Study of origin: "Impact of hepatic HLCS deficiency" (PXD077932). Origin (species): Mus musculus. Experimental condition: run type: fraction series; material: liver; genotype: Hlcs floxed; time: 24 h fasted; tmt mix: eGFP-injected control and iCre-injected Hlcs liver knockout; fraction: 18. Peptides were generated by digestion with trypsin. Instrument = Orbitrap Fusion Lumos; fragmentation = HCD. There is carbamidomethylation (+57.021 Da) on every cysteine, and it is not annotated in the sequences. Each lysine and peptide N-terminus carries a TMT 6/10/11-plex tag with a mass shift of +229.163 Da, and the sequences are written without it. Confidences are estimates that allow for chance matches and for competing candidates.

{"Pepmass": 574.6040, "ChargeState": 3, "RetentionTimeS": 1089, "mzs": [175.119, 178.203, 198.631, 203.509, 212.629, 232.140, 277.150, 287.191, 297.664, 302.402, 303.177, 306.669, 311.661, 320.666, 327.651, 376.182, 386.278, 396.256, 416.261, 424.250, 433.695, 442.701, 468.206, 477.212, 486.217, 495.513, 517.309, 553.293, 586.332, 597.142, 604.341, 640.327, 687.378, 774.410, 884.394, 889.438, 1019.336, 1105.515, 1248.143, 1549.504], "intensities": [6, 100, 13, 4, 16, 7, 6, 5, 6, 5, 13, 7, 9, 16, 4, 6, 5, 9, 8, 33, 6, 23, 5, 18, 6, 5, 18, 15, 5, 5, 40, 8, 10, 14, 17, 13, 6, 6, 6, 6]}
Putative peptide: GHESEDSM[Oxidation]STLAGR
Reliability: very high, 99%
Chemical formula: C65[13C]4H113N20[15N]O28S
Precursor mass error: +0.7 ppm
Backbone bonds with an ion: 12 of 13
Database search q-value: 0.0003
Protein: Neogenin (Neo1, P97798)
Stretches of unproven order: E5-D6
Ion assignments:
| m/z | ion |
|---|---|
| 175.119 | y1 |
| 212.629 | b2^2 |
| 232.140 | y2 |
| 277.150 | b3^2 |
| 287.191 | b1 |
| 303.177 | y3 |
| 311.661 | b4-18^2 |
| 320.666 | b4^2 |
| 376.182 | b5-18^2 |
| 396.256 | a2 |
| 416.261 | y4 |
| 424.250 | b2 |
| 433.695 | b6-18^2 |
| 442.701 | b6^2 |
| 486.217 | b7^2 |
| 517.309 | y5 |
| 553.293 | b3 |
| 586.332 | y6-18 |
| 604.341 | y6 |
| 640.327 | b4 |
| 687.378 | y7-64 |
| 774.410 | y8-64 |
| 884.394 | b6 |
| 889.438 | y9-64 |
| 1105.515 | y11-64 |